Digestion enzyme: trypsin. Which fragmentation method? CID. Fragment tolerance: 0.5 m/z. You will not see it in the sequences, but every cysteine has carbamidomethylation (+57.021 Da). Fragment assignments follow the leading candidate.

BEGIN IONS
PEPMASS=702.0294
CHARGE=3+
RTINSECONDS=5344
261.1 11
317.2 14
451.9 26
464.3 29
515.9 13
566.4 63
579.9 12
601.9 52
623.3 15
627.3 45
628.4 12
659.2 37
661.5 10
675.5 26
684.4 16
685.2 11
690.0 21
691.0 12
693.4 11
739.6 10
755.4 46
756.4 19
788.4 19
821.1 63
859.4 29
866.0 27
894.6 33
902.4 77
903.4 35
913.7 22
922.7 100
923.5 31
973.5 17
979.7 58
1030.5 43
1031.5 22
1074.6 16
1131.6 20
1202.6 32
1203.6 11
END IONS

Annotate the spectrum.
- 261.1: b2
- 317.2: y3
- 451.9: y7^2
- 464.3: y4
- 515.9: y9^2
- 566.4: b11^2
- 579.9: y10^2
- 601.9: b12^2
- 623.3: y11^2
- 627.3: y5
- 628.4: y5 13C
- 659.2: y12^2 or b6
- 675.5: b13^2
- 739.6: b14^2
- 755.4: y6
- 756.4: y6 13C
- 788.4: b7
- 821.1: b15^2
- 859.4: b8
- 866.0: y16^2
- 894.6: b16^2
- 902.4: y7
- 903.4: y7 13C
- 922.7: y17^2
- 973.5: y8
- 979.7: b18^2
- 1030.5: y9
- 1031.5: y9 13C
- 1074.6: b10
- 1131.6: b11
- 1202.6: b12
- 1203.6: b12 13C

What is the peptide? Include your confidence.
{"FLIGDIEASQGAFQYFGLK": 0.99}

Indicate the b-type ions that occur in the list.
b2, b7, b8, b10, b11, b12, b13, b14, b15, b16 and b18.